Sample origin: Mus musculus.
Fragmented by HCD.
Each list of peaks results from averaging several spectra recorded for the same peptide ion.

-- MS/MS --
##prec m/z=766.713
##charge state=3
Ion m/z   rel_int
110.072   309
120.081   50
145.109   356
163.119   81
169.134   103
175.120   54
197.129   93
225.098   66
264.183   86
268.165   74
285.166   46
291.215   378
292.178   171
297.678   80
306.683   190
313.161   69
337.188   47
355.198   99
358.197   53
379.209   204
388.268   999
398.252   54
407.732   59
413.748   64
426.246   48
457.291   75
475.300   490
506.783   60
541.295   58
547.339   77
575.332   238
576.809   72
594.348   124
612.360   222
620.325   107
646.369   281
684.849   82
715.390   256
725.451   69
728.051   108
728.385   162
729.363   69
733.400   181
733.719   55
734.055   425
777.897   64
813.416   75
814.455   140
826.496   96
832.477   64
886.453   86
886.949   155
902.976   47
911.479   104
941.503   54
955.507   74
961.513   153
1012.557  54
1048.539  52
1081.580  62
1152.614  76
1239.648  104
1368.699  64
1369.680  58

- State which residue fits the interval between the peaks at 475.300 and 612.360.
  A difference of 137.060 is observed; it matches histidine (H), residue mass 137.059.

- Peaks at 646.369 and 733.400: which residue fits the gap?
  Spacing 87.031 -> serine (S), residue mass 87.032.

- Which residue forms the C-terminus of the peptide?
  The residue is lysine (K).

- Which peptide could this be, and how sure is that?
    (itraq4)-FSPVASVESAS(ph)GETLHSPK(itraq4), probability 99%

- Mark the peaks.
  imm(H) = 110.072 | imm(F) = 120.081 | cleaved tag = 145.109 | int(PV-CO) = 169.134 | int(PV) = 197.129 | int(HS) = 225.098 | a(1) = 264.183 | int(PVA) = 268.165 | y(1) = 291.215 | b(1) = 292.178 | y(4)-H2O^2 = 297.678 | y(4)^2 = 306.683 | int(SPVA) = 355.198 | b(2) = 379.209 | y(2) = 388.268 | y(6)^2 = 413.748 | y(3)-H2O = 457.291 | y(3) = 475.300 | y(8)^2 = 506.783 | y(9)-H3PO4^2 = 541.295 | a(4) = 547.339 | b(4) = 575.332 | y(10)-H3PO4^2 = 576.809 | y(4)-H2O = 594.348 | y(4) = 612.360 | y(11)-H3PO4^2 = 620.325 | b(5) = 646.369 | y(12)-H3PO4^2 = 684.849 | b(6)-H2O = 715.390 | y(5) = 725.451 | b(6) = 733.400 | precursor-H3PO4^3 = 734.055 | y(14)-H3PO4^2 = 777.897 | y(15)-H3PO4^2 = 813.416 | b(7)-H2O = 814.455 | y(6) = 826.496 | b(7) = 832.477 | y(17)-H3PO4^2 = 911.479 | b(8) = 961.513 | y(8) = 1012.557 | b(9) = 1048.539 | y(9)-H3PO4 = 1081.580 | y(10)-H3PO4 = 1152.614 | y(11)-H3PO4 = 1239.648 | y(12)-H3PO4 = 1368.699 | y(12)-H3PO4 13C = 1369.680

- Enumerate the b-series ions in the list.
  b1, b2, b4, b5, b6, b7, b8 and b9.